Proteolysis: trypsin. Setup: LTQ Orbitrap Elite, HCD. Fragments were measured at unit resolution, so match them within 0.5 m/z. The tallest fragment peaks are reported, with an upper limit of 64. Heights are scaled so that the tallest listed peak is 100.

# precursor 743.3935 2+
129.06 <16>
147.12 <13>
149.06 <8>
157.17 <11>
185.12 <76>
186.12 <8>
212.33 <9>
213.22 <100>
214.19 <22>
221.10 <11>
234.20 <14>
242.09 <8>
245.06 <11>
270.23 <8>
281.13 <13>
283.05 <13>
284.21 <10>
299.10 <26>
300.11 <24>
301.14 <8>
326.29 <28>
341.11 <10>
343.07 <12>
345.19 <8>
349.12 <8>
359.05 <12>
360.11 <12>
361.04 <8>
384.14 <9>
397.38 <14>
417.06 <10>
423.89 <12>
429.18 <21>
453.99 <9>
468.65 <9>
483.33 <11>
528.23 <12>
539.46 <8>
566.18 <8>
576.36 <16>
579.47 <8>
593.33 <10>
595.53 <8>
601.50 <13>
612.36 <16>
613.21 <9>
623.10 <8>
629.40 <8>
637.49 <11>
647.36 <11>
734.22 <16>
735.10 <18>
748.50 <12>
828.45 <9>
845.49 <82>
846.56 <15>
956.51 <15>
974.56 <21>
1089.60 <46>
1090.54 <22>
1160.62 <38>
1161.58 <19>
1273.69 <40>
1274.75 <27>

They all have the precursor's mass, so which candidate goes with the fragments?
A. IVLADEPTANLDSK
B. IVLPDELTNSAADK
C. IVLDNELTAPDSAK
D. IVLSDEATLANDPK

The answer is IVLADEPTANLDSK, option A.

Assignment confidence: 0.99
Fragment ions:
129.06  y(1)-H2O
147.12  y(1)
185.12  a(2)
213.22  b(2)
234.20  y(2)
326.29  b(3)
349.12  y(3)
397.38  b(4)
576.36  y(5)
629.40  y(6)-H2O
637.49  y(12)²⁺
647.36  y(6)
748.50  y(7)
828.45  y(8)-NH3
845.49  y(8)
846.56  y(8) 13C
956.51  y(9)-H2O
974.56  y(9)
1089.60  y(10)
1090.54  y(10) 13C
1160.62  y(11)
1161.58  y(11) 13C
1273.69  y(12)
1274.75  y(12) 13C